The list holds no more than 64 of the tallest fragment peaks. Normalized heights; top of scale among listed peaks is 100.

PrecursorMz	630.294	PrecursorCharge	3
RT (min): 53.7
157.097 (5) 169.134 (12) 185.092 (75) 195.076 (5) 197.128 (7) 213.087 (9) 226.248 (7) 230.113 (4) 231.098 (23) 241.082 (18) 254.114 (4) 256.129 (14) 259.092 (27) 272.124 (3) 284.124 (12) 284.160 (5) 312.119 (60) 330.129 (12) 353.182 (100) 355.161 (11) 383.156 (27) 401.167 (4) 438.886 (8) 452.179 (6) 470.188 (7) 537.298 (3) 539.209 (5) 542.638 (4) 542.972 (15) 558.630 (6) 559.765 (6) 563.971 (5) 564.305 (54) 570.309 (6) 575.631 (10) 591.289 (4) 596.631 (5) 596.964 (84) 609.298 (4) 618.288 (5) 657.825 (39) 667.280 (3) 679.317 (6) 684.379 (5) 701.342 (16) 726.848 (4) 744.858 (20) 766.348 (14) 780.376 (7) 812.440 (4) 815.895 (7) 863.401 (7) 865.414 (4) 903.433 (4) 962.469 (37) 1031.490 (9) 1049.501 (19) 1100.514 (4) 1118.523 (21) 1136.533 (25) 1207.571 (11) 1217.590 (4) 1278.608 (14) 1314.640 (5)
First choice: unidentified
Precursor neutral mass: 1887.860 Da

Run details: Organism of origin: Arabidopsis thaliana. The study tracks how the Arabidopsis phosphoproteome responds to abscisic acid over time in shoots and roots. Two-week-old wild-type Col-0 seedlings were treated with 50 µM ABA for 0, 15, 30 and 90 min, with three independent biological replicates per condition. The proteins underwent trypsin digestion. Instrument and fragmentation method: Q Exactive, HCD.